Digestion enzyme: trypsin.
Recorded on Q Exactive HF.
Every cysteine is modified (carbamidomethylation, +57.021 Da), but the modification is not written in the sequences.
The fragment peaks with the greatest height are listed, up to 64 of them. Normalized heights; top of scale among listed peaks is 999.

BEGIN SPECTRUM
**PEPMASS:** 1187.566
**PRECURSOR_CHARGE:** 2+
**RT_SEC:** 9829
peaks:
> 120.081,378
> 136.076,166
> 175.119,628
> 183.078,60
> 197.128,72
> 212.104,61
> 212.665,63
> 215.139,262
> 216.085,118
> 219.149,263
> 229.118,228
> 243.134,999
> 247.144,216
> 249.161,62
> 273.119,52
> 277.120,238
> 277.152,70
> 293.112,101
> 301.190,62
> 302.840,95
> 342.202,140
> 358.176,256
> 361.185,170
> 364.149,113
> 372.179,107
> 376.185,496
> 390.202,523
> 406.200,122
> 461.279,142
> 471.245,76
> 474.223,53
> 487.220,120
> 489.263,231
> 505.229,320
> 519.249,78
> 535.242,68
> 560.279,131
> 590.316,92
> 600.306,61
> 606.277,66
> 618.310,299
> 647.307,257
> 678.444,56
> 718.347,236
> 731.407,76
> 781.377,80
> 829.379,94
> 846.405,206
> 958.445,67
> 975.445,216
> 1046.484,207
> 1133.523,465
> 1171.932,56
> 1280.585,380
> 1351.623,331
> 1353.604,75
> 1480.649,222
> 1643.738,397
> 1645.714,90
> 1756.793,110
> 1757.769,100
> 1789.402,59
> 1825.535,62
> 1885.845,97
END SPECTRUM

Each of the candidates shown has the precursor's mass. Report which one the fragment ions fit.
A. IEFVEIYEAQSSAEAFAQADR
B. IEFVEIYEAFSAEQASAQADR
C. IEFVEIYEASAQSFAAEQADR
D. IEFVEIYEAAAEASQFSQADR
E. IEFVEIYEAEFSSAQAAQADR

B (IEFVEIYEAFSAEQASAQADR).

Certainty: confident, 99%
Labelled peaks: 175.119 is y_1+, 361.185 is y_3+, 560.279 is y_5+, 647.307 is y_6+, 718.347 is y_7+, 846.405 is y_8+, 975.445 is y_9+, 1046.484 is y_10+, 1133.523 is y_11+, 1280.585 is y_12+, 1351.623 is y_13+, 1480.649 is y_14+, 1643.738 is y_15+, 1756.793 is y_16+, 1885.845 is y_17+, 243.134 is b_2+, 390.202 is b_3+, 489.263 is b_4+, 618.310 is b_5+, 731.407 is b_6+, 273.119 is y_2-NH3+, 829.379 is y_8-NH3+, 600.306 is b_5-H2O+, 215.139 is a_2+, 461.279 is a_4+, 590.316 is a_5+, 219.149 is internal FV-CO, 229.118 is internal VE, 247.144 is internal FV, 277.120 is internal EF, 293.112 is internal YE, 342.202 is internal VEI, 358.176 is internal EFV-H2O, 364.149 is internal YEA, 376.185 is internal EFV, 406.200 is internal EIY, 505.229 is internal EFVE, 535.242 is internal EIYE, 120.081 is F immonium, 136.076 is Y immonium